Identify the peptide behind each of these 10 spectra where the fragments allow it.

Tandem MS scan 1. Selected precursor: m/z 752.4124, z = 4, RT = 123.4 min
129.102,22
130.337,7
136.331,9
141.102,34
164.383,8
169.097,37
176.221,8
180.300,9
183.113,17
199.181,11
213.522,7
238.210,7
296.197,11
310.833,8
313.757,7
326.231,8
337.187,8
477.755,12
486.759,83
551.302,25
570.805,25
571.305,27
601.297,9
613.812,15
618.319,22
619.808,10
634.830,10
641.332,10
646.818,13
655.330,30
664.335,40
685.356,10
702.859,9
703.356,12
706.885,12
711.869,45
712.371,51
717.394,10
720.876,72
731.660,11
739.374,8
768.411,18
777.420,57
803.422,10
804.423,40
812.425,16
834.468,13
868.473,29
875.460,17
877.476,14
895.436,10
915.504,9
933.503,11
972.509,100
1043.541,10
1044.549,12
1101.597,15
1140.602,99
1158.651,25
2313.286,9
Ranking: {"ERNKN[Deamidated]AAQELATLLLSLPAPASVQQQSK": 0.40, "ERN[Deamidated]KNAAQELATLLLSLPAPASVQQQSK": 0.40, "ERNKNAAQ[Deamidated]ELATLLLSLPAPASVQQQSK": 0.05}
The peaks do not settle the modification site.
Annotated peaks under the best match: 129.10: y1-H2O | 141.10: int PA-CO | 169.10: int PA | 337.19: int PAPA | 477.76: y9-H2O^2+ | 486.76: y9^2+ | 570.81: y11^2+ | 571.31: y11^2+ isotope | 601.30: y5-NH3 | 613.81: b11^2+ | 618.32: y5 | 655.33: b12-H2O^2+ | 664.34: b12^2+ | 711.87: b13-H2O^2+ | 712.37: b13-H2O^2+ isotope | 717.39: y6 | 720.88: b13^2+ | 768.41: b14-H2O^2+ | 777.42: b14^2+ | 804.42: y7 | 868.47: b16-H2O^2+ | 875.46: y8 | 877.48: b16^2+ | 895.44: b8-H2O | 972.51: y9 | 1043.54: y10 | 1044.55: y10 isotope | 1140.60: y11

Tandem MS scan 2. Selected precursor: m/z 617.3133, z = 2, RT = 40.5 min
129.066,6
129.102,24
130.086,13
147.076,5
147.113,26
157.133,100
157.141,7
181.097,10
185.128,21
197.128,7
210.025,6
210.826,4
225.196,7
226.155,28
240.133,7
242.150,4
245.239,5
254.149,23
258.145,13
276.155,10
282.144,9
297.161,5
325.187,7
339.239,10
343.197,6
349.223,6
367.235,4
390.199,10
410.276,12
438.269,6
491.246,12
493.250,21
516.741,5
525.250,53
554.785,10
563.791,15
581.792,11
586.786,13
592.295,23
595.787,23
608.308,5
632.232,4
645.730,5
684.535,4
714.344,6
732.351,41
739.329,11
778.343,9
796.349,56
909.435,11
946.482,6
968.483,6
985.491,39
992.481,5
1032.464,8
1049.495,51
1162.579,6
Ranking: {"ALGT[Dehydrated]LGM[Oxidation]TTNEK": 0.90}
Annotated peaks: 129.10: y1-H2O | 130.09: y1-NH3 | 147.11: y1 | 157.13: a2 | 185.13: b2 | 197.13: int T[Dehydrated]L | 242.15: b3 | 254.15: int LGT[Dehydrated] | 258.15: y2-H2O | 276.16: y2 | 325.19: b4 | 367.24: int LGT[Dehydrated]L | 390.20: y3 | 410.28: a5 | 438.27: b5 | 491.25: y4 | 493.25: y10-CH4SO^2+ | 516.74: y10-NH3^2+ | 525.25: y10^2+ | 581.79: y11^2+ | 592.30: y5 | 608.31: precursor-H2O^2+ | 732.35: y7-CH4SO | 739.33: y6 | 778.34: y7-H2O | 796.35: y7 | 909.44: y8 | 985.49: y10-CH4SO | 992.48: y9 | 1032.46: y10-NH3 | 1049.50: y10 | 1162.58: y11

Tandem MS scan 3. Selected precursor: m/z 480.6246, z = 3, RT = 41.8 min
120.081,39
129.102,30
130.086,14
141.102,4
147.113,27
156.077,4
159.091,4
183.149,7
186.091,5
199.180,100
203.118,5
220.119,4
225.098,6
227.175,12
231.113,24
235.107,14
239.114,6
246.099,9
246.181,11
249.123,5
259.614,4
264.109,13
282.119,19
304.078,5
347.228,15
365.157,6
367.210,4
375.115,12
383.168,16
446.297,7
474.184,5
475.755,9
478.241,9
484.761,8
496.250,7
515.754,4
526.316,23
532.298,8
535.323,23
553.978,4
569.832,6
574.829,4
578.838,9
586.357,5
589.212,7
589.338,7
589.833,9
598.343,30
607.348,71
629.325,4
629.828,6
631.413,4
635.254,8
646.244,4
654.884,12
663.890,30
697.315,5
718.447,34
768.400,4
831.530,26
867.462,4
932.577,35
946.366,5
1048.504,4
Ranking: {"LIGSHTISK[Carbamidomethyl]VTVK": 0.90}
Annotated peaks: 129.10: y1-H2O | 130.09: y1-NH3 | 147.11: y1 | 199.18: a2 | 225.10: int SH | 227.18: b2 | 239.11: int HT | 246.18: y2 | 264.11: int GSH-H2O | 282.12: int GSH | 347.23: y3 | 383.17: int GSHT | 446.30: y4 | 526.32: y9-H2O^2+ | 535.32: y9^2+ | 569.83: y10-H2O^2+ | 578.84: y10^2+ | 589.34: b11-NH3^2+ | 598.34: y11-H2O^2+ | 607.35: y11^2+ | 631.41: y5 | 654.88: y12-H2O^2+ | 663.89: y12^2+ | 718.45: y6 | 831.53: y7 | 932.58: y8

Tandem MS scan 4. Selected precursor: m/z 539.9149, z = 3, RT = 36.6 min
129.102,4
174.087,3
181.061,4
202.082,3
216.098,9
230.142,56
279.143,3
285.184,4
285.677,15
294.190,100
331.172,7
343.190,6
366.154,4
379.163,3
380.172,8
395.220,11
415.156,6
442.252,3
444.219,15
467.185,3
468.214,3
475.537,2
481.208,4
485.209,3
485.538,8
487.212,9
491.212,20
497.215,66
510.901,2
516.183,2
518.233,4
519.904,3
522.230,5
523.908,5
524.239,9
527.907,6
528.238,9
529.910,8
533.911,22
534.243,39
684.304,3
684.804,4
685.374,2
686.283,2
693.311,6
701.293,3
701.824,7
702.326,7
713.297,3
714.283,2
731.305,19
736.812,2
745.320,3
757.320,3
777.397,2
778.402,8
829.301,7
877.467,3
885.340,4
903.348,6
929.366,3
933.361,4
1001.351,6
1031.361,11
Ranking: no peptide assigned

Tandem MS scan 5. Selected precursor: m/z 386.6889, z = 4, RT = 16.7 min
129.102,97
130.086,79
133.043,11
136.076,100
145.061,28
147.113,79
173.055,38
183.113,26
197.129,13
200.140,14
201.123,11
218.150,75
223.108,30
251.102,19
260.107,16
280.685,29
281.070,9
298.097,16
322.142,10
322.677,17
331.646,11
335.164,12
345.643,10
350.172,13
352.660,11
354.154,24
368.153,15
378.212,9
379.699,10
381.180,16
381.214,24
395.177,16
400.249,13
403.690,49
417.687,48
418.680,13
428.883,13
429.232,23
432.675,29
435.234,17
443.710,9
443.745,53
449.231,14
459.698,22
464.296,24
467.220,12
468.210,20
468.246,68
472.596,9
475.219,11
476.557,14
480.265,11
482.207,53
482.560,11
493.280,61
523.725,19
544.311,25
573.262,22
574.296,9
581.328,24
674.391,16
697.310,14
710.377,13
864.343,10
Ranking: {"[Carbamidomethyl]-VC[Carbamidomethyl]HKDHEISYAK": 0.30, "VC[Carbamidomethyl]H[Carbamidomethyl]KDHEISYAK": 0.15, "VC[Carbamidomethyl]HK[Carbamidomethyl]DHEISYAK": 0.10, "VC[Carbamidomethyl]HKDH[Carbamidomethyl]EISYAK": 0.10}
The peaks do not settle the modification site.
Annotated peaks under the best match: 129.10: a1 | 130.09: y1-NH3 | 133.04: imm. C(cam) | 136.08: imm. Y | 147.11: y1 | 200.14: y2-H2O | 201.12: y2-NH3 | 218.15: y2 | 223.11: int SY-CO | 251.10: int SY | 298.10: int C[Carbamidomethyl]H | 322.14: int SYA | 381.21: y3 | 417.69: b6^2+ | 468.25: y4 | 482.21: b7^2+ | 573.26: b9-H2O^2+ | 581.33: y5 | 697.31: b5 | 710.38: y6

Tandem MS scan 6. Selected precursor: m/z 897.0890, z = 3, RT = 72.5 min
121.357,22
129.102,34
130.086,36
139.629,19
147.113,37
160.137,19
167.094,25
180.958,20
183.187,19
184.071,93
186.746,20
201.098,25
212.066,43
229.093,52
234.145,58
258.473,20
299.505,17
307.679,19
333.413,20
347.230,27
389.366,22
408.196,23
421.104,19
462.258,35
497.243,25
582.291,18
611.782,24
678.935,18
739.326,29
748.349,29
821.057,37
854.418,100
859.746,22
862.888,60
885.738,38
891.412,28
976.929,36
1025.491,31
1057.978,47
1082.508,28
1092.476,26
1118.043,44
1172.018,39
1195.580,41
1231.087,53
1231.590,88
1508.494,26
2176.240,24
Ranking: {"NNPESVTREH[Carbamidomethyl]C[Carbamidomethyl]LIDNDIYDLSK": 0.30, "NNPESVTRE[Carbamidomethyl]HC[Carbamidomethyl]LIDNDIYDLSK": 0.10}
The peaks do not settle the modification site.
Annotated peaks under the best match: 129.10: y1-H2O | 130.09: y1-NH3 | 147.11: y1 | 201.10: a2 | 212.07: b2-NH3 | 229.09: b2 | 234.15: y2 | 347.23: y3 | 462.26: y4 | 739.33: b12-NH3^2+ | 821.06: y20^3+ | 891.41: precursor-NH3^3+ | 1082.51: y9 | 1118.04: y18^2+ | 1172.02: b19^2+ | 1195.58: y10 | 1231.09: y20^2+ | 1231.59: y20^2+ isotope

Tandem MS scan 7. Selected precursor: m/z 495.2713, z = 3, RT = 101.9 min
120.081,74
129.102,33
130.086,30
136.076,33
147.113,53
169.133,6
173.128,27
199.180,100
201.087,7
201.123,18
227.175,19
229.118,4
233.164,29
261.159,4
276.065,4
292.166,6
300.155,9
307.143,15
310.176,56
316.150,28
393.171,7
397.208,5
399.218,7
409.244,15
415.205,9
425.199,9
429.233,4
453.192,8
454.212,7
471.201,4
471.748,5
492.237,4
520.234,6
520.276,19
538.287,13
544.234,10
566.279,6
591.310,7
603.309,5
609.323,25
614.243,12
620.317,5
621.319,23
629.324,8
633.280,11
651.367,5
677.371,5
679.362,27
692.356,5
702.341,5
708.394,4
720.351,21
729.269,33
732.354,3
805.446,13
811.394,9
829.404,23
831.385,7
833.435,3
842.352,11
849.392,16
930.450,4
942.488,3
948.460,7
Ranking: {"IISLDLPVAEVYK plus an aluminium ion in place of three protons (+23.958 Da), site not determined": 0.90}
Annotated peaks: 129.10: y1-H2O | 130.09: y1-NH3 | 136.08: imm. Y | 147.11: y1 | 199.18: a2 | 227.18: b2 | 292.17: y2-H2O | 310.18: y2 | 316.15: int SLD | 409.24: y3 | 415.21: y7^2+ | 429.23: int ISLD | 471.75: y8^2+ | 520.23: int PVAE[Cation:Al]V | 544.23: y4-H2O | 620.32: y11-H2O^2+ | 629.32: y11^2+ | 633.28: y5 | 732.35: y6 | 811.39: y7-H2O | 829.40: y7 | 942.49: y8

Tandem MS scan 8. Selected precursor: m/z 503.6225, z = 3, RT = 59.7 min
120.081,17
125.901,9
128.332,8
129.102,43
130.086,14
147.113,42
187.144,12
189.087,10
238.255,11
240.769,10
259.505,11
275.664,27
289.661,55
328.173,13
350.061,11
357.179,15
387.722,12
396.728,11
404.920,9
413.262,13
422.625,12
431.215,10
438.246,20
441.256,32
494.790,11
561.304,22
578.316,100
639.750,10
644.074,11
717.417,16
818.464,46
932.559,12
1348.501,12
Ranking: {"[Carbamidomethyl]-NRLHITTIDQLK": 0.70}
Annotated peaks: 129.10: y1-H2O | 130.09: y1-NH3 | 147.11: y1 | 289.66: b4^2+ | 328.17: b2 | 357.18: int IDQ | 387.72: b6-H2O^2+ | 396.73: b6^2+ | 413.26: a3 | 431.22: int TTID | 438.25: b7-H2O^2+ | 441.26: b3 | 494.79: b8-H2O^2+ | 561.30: b9^2+ | 578.32: b4 | 717.42: y6 | 818.46: y7

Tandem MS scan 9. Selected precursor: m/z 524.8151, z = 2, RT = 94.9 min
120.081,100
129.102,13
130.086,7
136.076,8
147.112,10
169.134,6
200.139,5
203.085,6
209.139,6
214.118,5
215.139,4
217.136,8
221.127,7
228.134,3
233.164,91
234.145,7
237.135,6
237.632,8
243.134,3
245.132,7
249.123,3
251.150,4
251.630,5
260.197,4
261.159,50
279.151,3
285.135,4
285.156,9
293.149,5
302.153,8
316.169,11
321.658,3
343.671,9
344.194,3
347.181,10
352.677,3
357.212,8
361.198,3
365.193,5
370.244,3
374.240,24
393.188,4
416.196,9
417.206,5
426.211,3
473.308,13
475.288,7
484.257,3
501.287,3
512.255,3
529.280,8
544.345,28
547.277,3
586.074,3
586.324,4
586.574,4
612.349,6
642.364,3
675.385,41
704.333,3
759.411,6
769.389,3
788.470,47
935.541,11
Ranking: {"LFLMAVNIK": 0.99}
Annotated peaks: 120.08: imm. F | 129.10: y1-H2O | 130.09: y1-NH3 | 147.11: y1 | 200.14: int NI-CO | 203.09: int MA | 214.12: int VN | 217.14: int LM-CO | 228.13: int NI | 233.16: a2 | 245.13: int LM | 260.20: y2 | 261.16: b2 | 285.16: int AVN | 302.15: int MAV | 316.17: int LMA | 357.21: y3-NH3 | 374.24: b3 | 416.20: int MAVN | 473.31: y4 | 544.35: y5 | 675.39: b6 | 788.47: y7 | 935.54: y8

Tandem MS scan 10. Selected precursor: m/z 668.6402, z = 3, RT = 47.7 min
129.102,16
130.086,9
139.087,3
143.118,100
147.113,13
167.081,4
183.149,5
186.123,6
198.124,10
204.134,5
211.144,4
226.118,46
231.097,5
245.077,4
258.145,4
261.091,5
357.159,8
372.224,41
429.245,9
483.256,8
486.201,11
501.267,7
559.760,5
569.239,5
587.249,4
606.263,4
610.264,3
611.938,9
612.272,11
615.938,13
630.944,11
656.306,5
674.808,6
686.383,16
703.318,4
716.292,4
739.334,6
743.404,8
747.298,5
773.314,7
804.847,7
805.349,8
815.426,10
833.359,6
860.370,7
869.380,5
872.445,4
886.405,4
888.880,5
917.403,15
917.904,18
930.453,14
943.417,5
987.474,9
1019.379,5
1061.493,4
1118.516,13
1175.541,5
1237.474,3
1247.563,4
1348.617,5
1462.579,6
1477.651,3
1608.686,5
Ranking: {"[Carbamidomethyl]-LPQMETEGMDEGKEPQK": 0.70}
Annotated peaks: 129.10: y1-H2O | 130.09: y1-NH3 | 143.12: a1 | 147.11: y1 | 186.12: int GK | 198.12: int PQ-CO | 226.12: int PQ | 231.10: int ET | 245.08: int DE | 258.15: y2-NH3 | 261.09: int ME | 357.16: int PQM | 372.22: y3 | 483.26: y4-H2O | 486.20: int PQME | 501.27: y4 | 559.76: y10^2+ | 587.25: int PQMET | 611.94: y16^3+ | 612.27: y16^3+ isotope | 656.31: b5 | 674.81: y12^2+ | 686.38: y6 | 716.29: int PQMETE | 739.33: y13^2+ | 804.85: y14^2+ | 805.35: y14^2+ isotope | 815.43: y7 | 860.37: y15-NH3^2+ | 886.41: b7 | 917.40: y16^2+ | 917.90: y16^2+ isotope | 930.45: y8 | 943.42: b8 | 1061.49: y9 | 1118.52: y10 | 1247.56: y11 | 1348.62: y12 | 1477.65: y13 | 1608.69: y14

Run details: Digestion protease: trypsin. Instrument used: Orbitrap Exploris 480. Fragmentation used: HCD.